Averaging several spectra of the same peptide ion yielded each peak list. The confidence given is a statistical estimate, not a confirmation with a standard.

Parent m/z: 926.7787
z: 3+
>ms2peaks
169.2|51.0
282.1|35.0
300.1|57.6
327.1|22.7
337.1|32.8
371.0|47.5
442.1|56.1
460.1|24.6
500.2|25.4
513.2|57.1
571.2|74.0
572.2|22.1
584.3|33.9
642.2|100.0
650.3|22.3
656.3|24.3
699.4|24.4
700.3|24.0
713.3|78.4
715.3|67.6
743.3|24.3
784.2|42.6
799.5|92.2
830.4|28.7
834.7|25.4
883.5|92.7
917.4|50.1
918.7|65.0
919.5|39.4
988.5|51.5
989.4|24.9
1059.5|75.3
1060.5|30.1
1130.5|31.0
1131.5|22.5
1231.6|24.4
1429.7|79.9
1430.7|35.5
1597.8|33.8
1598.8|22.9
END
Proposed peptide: [Acetyl]-SAPSDAAAASAAPAPAPTTAAASSSGGFTFK - 0.99
Mods: acetylation on the N-terminus
Monoisotopic mass: 2777.3144 Da
Intensity explained: 73%
Cleavages seen: 19 of 30
Order not fixed by the main ion series: S1-D5, S10-A11, P15-A16, P17-T18, G27-K31
Ions assigned:
  300.1 y5^2
  500.2 b5
  571.2 b6
  572.2 b6 iso1
  642.2 b7
  656.3 y6
  713.3 b8
  715.3 y15^2
  743.3 y7
  784.2 b9
  799.5 y17^2
  830.4 y8
  834.7 y18^2
  883.5 y19^2
  917.4 y9
  918.7 y20^2
  988.5 y10
  989.4 y10 iso1
  1059.5 y11
  1060.5 y11 iso1
  1130.5 y12
  1131.5 y12 iso1
  1231.6 y13
  1429.7 y15
  1430.7 y15 iso1
  1597.8 y17
  1598.8 y17 iso1

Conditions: Organism(s): Zea mays. Frag. method: HCD. MS2 resolution: low (0.5 m/z tolerance).